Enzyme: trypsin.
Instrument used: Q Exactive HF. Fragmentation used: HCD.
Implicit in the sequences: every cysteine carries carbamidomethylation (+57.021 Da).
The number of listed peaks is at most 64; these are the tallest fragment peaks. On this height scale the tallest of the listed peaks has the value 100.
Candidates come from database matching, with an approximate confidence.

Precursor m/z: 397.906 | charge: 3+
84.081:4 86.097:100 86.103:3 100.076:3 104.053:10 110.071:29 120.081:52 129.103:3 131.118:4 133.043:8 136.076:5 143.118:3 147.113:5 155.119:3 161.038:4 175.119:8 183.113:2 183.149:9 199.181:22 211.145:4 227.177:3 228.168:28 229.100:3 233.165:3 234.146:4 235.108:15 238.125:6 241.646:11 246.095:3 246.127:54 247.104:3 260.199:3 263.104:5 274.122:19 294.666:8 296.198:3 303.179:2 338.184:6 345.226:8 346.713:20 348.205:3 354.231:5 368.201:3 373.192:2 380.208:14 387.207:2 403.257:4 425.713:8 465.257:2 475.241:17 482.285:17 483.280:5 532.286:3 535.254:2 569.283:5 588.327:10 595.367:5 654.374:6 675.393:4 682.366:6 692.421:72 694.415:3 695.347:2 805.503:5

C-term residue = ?
Arginine [R].

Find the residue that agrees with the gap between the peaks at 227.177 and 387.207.
Observed difference: 160.030. Matching residue: cysteine (C) with carbamidomethylation. Residue mass: 160.031.

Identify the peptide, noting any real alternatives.
1. LLCIPIHGIR (0.99)

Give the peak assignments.
86.097 (Imm-L/I), 692.421 (y6), 246.127 (int. LC-CO), 110.071 (Imm-H), 199.181 (a2), 346.713 (y6^2), 274.122 (int. LC), 482.285 (y4), 241.646 (y4^2), 183.149 (int. IP-CO), 133.043 (Imm-C(cam)), 175.119 (y1), 345.226 (y3), 805.503 (y7), 483.280 (y8^2), 595.367 (y5), 211.145 (int. IP), 675.393 (y6-NH3), 403.257 (y7^2), 227.177 (b2), 348.205 (int. PIH), 465.257 (y4-NH3), 387.207 (b3)